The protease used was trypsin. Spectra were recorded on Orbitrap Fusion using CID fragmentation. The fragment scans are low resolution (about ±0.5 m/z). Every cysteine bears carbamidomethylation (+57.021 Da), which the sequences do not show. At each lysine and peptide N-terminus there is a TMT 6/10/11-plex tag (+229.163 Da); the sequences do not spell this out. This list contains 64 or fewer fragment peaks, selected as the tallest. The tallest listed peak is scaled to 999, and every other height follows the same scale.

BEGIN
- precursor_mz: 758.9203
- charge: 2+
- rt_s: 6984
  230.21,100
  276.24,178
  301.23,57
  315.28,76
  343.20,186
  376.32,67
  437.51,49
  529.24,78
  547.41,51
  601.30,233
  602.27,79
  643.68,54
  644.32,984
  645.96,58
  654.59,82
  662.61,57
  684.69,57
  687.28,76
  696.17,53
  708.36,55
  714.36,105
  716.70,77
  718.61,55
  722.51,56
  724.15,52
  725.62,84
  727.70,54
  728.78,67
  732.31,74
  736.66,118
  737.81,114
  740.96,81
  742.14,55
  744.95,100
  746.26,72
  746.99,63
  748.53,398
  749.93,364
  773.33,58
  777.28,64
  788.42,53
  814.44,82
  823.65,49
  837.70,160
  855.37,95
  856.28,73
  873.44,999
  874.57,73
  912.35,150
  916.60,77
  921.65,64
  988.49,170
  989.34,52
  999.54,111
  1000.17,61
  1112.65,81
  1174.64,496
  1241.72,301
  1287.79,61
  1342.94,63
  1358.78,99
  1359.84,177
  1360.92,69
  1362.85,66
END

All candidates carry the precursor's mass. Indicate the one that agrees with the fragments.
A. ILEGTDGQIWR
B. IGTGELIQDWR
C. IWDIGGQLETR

The peptide is IWDIGGQLETR (C).

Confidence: 0.99
Marked peaks: y2 276.24; y8 873.44; y9 988.49; y10 1174.64; b1 343.20; b2 529.24; b3 644.32; b5 814.44; b7 999.54; b8 1112.65; b9 1241.72; y8-H2O 855.37; a1 315.28; p-H2O(2+) 749.93; y8 isotope 874.57; y9 isotope 989.34